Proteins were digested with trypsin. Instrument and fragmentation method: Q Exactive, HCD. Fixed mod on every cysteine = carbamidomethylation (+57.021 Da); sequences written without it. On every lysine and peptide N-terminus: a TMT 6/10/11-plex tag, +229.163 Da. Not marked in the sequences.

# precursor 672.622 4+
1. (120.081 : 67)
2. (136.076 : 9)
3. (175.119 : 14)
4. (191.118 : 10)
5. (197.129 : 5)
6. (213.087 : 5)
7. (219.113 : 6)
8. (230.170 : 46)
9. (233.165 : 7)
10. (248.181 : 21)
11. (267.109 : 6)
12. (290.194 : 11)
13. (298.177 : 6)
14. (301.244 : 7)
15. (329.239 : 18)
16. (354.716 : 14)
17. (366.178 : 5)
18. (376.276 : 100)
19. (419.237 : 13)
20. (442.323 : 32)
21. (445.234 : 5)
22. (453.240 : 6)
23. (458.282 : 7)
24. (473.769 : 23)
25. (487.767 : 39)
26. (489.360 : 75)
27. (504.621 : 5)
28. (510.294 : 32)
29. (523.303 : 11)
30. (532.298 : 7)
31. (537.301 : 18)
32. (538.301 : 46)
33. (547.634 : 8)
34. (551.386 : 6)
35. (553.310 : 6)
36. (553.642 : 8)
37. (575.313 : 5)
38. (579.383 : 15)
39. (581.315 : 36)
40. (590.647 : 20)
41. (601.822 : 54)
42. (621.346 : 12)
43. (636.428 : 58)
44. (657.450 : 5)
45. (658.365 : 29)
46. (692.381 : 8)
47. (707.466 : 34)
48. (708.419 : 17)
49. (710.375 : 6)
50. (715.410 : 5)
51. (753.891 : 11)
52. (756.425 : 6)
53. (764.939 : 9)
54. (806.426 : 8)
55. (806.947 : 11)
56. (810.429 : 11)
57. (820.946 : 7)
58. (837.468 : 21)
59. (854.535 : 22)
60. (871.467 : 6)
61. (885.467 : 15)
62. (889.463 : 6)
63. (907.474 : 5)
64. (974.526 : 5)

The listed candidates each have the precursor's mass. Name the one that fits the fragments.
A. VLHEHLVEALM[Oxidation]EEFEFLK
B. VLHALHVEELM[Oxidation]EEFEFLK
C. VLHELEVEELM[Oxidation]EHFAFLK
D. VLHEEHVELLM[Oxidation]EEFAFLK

D
Matching the b and y ions to the spectrum gives 9 for A, 7 for B, 11 for C and 18 for D.

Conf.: good
Labelled peaks:
mz,ion
120.08,imm(F)
191.12,internal FA-CO
219.11,internal FA
230.17,intact tag
267.11,internal HE
290.19,b3^2
301.24,a1
329.24,b1
354.72,b4^2
366.18,internal EHV
376.28,y1
419.24,b5^2
442.32,b2
487.77,b6^2
489.36,y2
537.30,b7^2
551.39,a3
579.38,b3
601.82,b8^2
636.43,y3
658.37,b9^2
707.47,y4
708.42,b4
837.47,b5
854.54,y5
974.53,b6